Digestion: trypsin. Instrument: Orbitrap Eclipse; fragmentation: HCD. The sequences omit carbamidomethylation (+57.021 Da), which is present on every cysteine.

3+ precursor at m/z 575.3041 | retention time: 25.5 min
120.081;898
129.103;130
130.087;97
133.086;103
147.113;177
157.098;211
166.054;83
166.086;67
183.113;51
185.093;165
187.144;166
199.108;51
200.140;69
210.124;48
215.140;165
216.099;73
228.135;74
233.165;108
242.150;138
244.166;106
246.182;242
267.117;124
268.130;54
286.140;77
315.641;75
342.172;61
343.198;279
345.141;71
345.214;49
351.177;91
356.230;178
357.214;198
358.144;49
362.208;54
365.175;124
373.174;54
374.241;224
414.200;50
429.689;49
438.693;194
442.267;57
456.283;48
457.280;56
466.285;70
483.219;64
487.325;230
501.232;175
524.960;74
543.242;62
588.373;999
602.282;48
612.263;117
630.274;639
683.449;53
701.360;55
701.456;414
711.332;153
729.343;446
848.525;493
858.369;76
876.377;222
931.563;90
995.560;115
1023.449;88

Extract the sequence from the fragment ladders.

The precursor has m/z 575.3041 and charge 3+, which gives a neutral mass of 1722.890 Da.

y series, C-terminal residue first, counted from water plus a proton (19.018):
y1 147.113: +128.095 = K
y2 246.182: +99.069 = V
y3 374.241: +128.059 = Q
y4 487.325: +113.084 = L/I
y5 588.373: +101.048 = T
y6 701.456: +113.083 = L/I
y7 848.525: +147.069 = F
y8 995.560: +147.035 = M(+15.99)
The last y ion falls 728.34 short of MH+, which corresponds to residues not identified by this step

Take a proton (1.007) as the start and read the b series from the N-terminus:
b2 185.093: +184.086 = a gap, perhaps P + S
b3 286.140: +101.047 = T
b4 373.174: +87.034 = S
b5 501.232: +128.058 = Q
b6 630.274: +129.042 = E
b7 729.343: +99.069 = V
b8 876.377: +147.034 = M(+15.99)
b9 1023.449: +147.072 = F

Combined: <gap 184.086>TSQEVM(ox)FLTLQVK. These steps give only the mass of each gap. I and L are not distinguished.

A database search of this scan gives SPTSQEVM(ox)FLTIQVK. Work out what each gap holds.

184.086 = SP (calculated 184.085)
Whole peptide: calculated 1722.886 Da, measured 1722.890.

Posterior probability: 95%
Other contenders: PSTSQEVM(ox)FLTIQVK - 5%
Ions assigned (top candidate): [(120.081, "F immonium"), (129.103, "y1-H2O"), (130.087, "y1-NH3"), (147.113, "y1"), (157.098, "a2"), (185.093, "b2"), (187.144, "internal-LT-CO"), (199.108, "internal-PT"), (200.140, "internal-QV-CO"), (215.140, "internal-LT"), (216.099, "internal-SQ"), (228.135, "internal-QV"), (242.150, "internal-IQ"), (244.166, "y4++"), (246.182, "y2"), (268.130, "b3-H2O"), (286.140, "b3"), (343.198, "internal-TIQ"), (345.141, "internal-SQE"), (356.230, "y3-H2O"), (357.214, "y3-NH3"), (362.208, "internal-FLT"), (373.174, "b4"), (374.241, "y3"), (414.200, "internal-PTSQ"), (442.267, "internal-TIQV"), (456.283, "internal-LTIQ"), (483.219, "b5-H2O"), (487.325, "y4"), (501.232, "b5"), (543.242, "internal-PTSQE"), (588.373, "y5"), (602.282, "a6"), (612.263, "b6-H2O"), (630.274, "b6"), (683.449, "y6-H2O"), (701.456, "y6"), (711.332, "b7-H2O"), (729.343, "b7"), (848.525, "y7"), (858.369, "b8-H2O"), (876.377, "b8"), (931.563, "y8-CH4SO"), (995.560, "y8"), (1023.449, "b9")]